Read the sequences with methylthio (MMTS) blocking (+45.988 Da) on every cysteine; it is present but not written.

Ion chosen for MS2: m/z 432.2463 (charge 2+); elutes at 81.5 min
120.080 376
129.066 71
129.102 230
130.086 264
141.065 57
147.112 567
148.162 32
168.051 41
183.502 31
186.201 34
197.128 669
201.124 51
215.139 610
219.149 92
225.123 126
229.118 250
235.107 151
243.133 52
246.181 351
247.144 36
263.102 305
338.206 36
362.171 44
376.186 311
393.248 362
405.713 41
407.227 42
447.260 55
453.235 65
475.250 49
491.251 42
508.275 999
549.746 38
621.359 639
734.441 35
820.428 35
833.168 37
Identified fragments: 120.08 imm F, 129.10 y1-18, 130.09 y1-17, 147.11 y1, 201.12 ID-28 internal, 215.14 a2, 219.15 FV-28 internal, 225.12 b2-18, 229.12 ID internal, 235.11 DF-28 internal, 243.13 b2, 246.18 y2, 247.14 FV internal, 263.10 DF internal, 338.21 b3-18, 362.17 DFV internal, 376.19 IDF internal, 393.25 y3, 453.24 b4-18, 491.25 y4-17, 508.28 y4, 621.36 y5, 734.44 y6
Putative peptide: ELIDFVK [secure]
Calculated monoisotopic mass: 862.4800 Da; Precursor mass error: -2.3 ppm; Order not fixed by the main ion series: none

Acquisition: The sample originates from Marchantia polymorpha. Digestion protease: trypsin. Mass spectrometer Orbitrap Exploris 480, fragmentation HCD.